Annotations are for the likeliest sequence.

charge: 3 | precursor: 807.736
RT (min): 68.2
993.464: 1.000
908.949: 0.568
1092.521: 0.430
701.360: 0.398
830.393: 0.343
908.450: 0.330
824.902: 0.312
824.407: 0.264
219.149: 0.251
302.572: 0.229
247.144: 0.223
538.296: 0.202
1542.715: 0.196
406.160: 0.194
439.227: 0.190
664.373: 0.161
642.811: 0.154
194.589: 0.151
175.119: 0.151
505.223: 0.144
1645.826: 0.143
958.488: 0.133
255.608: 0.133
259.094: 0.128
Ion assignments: y1 (175.119); y3 (439.227); y4 (538.296); y5 (701.360); y6 (830.393); y7 (993.464); y8 (1092.521)
Sequence: YGKDWAVAGNGPLVYEYVTYR
Est. probability: 0.90
Close rivals: -
Modified residues: none; Elemental formula: C114H161N27O32; Intensity explained: 42%; Bond coverage: 7 of 20; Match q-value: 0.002; Protein match: Pyruvate dehydrogenase E1 component subunit alpha (ASPBRDRAFT_54744, A0A1L9UMV6)

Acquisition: The origin of the sample is Aspergillus brasiliensis CBS 101740. Sample details: strain: CBS 101740; material: conidia; treatment: pulsed light; dose: 1.24 J/cm2. Peptides were generated by digestion with trypsin. The experiment used Q Exactive HF as its mass spectrometer.